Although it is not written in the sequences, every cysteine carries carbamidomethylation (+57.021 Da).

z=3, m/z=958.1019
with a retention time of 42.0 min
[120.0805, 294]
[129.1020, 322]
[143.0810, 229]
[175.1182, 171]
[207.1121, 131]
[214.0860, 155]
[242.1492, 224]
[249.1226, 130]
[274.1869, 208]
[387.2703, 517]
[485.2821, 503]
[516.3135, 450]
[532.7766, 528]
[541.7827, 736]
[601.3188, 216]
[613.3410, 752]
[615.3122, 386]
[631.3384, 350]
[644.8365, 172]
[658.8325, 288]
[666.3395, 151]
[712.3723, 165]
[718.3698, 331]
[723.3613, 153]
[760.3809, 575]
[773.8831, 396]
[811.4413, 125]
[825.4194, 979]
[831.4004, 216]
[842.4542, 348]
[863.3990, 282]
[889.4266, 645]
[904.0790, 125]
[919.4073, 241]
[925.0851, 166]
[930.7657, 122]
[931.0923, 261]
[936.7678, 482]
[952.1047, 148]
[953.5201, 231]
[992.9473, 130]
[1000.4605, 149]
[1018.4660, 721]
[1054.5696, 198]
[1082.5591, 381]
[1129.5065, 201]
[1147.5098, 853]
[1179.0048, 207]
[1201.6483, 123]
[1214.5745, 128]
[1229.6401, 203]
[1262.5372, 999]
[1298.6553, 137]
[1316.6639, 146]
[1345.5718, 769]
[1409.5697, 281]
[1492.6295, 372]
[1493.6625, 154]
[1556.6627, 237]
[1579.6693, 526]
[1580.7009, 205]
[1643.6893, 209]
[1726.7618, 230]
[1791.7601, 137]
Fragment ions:
- 1262.54: y10
- 825.42: b8
- 1147.51: y9
- 1345.57: y11-CH4SO
- 613.34: b6
- 541.78: b10++
- 1018.47: y8
- 889.43: y7
- 760.38: y6
- 532.78: b10-H2O++
- 1579.67: y13-CH4SO
- 387.27: y3
- 485.28: b5
- 936.77: precursor-CH4SO+++
- 516.31: y4
- 615.31: b11++
- 1082.56: b10
- 631.34: y5
- 120.08: immonium F
- 658.83: b12++
- 863.40: b15++
- 1409.57: y11
- 919.41: b16-NH3++
- 953.52: b9
- 143.08: b2
- 242.15: b3
- 1643.69: y13
- 274.19: y2
- 1179.00: b20++
- 1129.51: y9-H2O
- 1054.57: a10
- 723.36: b13-H2O++
- 1000.46: y8-H2O
- 952.10: precursor-H2O+++
- 1316.66: b12
- 1298.66: b12-H2O
Possible identities:
  AAVSRQPDKEFSFM[+15.9949]DEEEEDEIRV (prob. 99%)
PTMs: oxidation on M14
Precursor mass error: -1.0 ppm
Protein's organism: Homo sapiens
Measured neutral mass: 2871.284 Da

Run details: The sample comes from Homo sapiens. Fragment ions were generated by HCD.